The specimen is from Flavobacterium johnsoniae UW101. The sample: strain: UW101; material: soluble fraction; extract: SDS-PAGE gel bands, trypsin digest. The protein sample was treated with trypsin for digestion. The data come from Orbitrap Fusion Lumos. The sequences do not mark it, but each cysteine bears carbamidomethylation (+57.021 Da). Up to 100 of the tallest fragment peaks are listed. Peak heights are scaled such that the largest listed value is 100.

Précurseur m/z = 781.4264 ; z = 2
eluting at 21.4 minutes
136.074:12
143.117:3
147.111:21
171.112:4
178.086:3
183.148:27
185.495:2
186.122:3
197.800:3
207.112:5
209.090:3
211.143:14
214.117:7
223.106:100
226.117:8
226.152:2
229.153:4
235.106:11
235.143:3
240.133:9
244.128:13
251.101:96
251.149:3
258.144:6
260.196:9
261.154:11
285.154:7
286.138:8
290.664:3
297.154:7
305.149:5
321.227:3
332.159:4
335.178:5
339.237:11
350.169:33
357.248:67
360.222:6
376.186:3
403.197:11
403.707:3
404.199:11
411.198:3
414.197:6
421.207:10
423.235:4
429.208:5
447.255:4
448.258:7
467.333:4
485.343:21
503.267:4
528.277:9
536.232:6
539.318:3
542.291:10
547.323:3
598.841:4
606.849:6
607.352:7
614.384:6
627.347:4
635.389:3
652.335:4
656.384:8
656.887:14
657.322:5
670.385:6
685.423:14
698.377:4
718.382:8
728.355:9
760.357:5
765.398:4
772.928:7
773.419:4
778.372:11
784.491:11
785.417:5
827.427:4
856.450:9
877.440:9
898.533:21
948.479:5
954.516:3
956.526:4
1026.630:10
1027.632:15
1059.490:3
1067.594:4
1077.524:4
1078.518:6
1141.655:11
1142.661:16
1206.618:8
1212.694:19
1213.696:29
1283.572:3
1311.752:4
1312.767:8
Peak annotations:
y1: 147.11
y2: 260.20
y3: 357.25
y4: 485.34
y5: 614.38
y6: 685.42
y7: 784.49
y8: 898.53
y9: 1026.63
y10: 1141.66
y11: 1212.69
y11²⁺: 606.85
y12: 1311.75
y12²⁺: 656.38
b2: 251.10
b3: 350.17
b4: 421.21
b5: 536.23
b7: 778.37
b8: 877.44
b9: 948.48
b10: 1077.52
y3-H2O: 339.24
y4-H2O: 467.33
b3-H2O: 332.16
b4-H2O: 403.20
b7-H2O: 760.36
a2: 223.11
int. VA-CO: 143.12
int. VA: 171.11
int. PI-CO: 183.15
int. NV-CO: 186.12
int. PI: 211.14
int. NV: 214.12
int. KP: 226.15
int. EK-H2O: 240.13
int. DK: 244.13
int. EK: 258.14
int. NVA: 285.15
int. VAD: 286.14
int. NVAE: 414.20
int. ADKN: 429.21
imm Y: 136.07
y11²⁺ isotope: 607.35
b10 isotope: 1078.52
Putative peptide: SYVADKNVAEKPIK
Est. probability: 0.99
Modified residues: none
Calculated monoisotopic mass: 1560.8512 Da
Error: -8.3 ppm
Matched intensity: 67%
Bond coverage: 12 of 13
From protein: Cystathionine beta-synthase (Fjoh_1927, A5FIK4)
Position in protein: 388-401
Measured neutral mass: 1560.838 Da